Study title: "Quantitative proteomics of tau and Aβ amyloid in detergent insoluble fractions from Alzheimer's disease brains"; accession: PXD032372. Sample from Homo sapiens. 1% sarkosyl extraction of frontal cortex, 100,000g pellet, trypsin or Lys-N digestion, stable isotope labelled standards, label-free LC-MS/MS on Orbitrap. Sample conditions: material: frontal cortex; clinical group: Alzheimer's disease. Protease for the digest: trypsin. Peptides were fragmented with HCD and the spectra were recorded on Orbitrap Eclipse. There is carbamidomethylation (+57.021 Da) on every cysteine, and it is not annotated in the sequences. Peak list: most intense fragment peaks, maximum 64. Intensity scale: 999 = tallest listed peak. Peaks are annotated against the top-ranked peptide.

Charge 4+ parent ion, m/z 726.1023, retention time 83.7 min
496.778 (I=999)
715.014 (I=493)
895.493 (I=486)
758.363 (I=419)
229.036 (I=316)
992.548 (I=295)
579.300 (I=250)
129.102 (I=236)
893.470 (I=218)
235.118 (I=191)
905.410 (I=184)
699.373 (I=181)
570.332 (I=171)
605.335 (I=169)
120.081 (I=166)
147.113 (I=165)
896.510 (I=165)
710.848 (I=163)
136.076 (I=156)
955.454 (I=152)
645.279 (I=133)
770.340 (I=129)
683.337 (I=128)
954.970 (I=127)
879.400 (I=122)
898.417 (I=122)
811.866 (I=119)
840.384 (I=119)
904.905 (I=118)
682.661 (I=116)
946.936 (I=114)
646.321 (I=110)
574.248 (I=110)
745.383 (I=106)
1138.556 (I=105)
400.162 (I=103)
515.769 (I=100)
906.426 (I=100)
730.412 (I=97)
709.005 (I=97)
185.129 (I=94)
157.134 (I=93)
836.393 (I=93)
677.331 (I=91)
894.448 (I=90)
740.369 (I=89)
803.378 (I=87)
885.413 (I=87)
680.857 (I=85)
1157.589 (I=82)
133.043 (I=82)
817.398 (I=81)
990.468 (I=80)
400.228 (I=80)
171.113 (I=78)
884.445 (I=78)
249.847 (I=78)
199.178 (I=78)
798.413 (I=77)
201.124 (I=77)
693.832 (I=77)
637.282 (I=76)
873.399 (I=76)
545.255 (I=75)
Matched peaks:
mz,ion
400.228,y4
570.332,y6
699.373,y7
895.493,y9
992.548,y10
496.778,y10 2+
400.162,b3
770.340,b7
646.321,b12 2+
710.848,b13 2+
811.866,b15 2+
840.384,b16 2+
904.905,b17 2+
637.282,b18 3+
545.255,b10-H2O 2+
120.081,Imm-F
905.410,b17 2+ 13C
Putative peptide: DFHGELALHSLAESDGETPPVEGLGAPR [probable, 90%]
Modifications: none
Formula: C126H193N35O44
Theoretical neutral mass: 2900.3941 Da
Explained intensity: 36%
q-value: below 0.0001